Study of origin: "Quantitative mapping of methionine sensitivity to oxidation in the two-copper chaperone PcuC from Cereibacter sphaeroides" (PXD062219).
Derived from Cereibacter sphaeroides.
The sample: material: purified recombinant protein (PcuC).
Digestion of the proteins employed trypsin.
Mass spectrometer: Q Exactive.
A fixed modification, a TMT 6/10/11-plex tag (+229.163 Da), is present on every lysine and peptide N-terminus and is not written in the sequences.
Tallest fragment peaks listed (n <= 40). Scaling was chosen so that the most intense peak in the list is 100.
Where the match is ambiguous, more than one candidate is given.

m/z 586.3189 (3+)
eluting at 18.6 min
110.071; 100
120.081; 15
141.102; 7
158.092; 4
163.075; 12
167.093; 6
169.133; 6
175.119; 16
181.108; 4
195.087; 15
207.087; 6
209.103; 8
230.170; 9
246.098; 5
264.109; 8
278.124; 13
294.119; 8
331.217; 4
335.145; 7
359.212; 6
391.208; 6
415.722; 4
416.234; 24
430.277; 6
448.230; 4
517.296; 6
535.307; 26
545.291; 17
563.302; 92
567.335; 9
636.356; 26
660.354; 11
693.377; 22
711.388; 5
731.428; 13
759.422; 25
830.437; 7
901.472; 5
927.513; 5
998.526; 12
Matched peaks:
  110.071 Imm-H
  120.081 Imm-F
  158.092 y1-NH3
  167.093 int HG-CO
  175.119 y1
  181.108 int AH-CO
  195.087 int HG
  207.087 int S(-h2o)H
  209.103 int AH
  230.170 cleaved tag
  246.098 int HGS(-h2o)-H2O
  264.109 int HGS(-h2o)
  278.124 int S(-h2o)HA
  331.217 a1
  335.145 int AHGS(-h2o)
  359.212 b1
  391.208 int S(-h2o)HAL
  415.722 y8²⁺
  416.234 b2
  430.277 y4
  535.307 a3
  545.291 b3-H2O
  563.302 b3
  567.335 y5
  636.356 y6
  660.354 b4
  693.377 y7
  731.428 a5
  759.422 b5
  830.437 y8
  901.472 y9
  927.513 b7
  998.526 y10
Peptide candidates:
#1 EGFPVPAHGS(-h2o)HALAR, probable, 90%
Mods: dehydration on S10; Molecular formula: C77[13C]4H122N23[15N]O20; Monoisotopic mass: 1755.9372 Da; Share of listed intensity explained: 92%; Backbone bonds with an ion: 12 of 14; Organism: Cereibacter sphaeroides; Precursor neutral mass: 1755.935 Da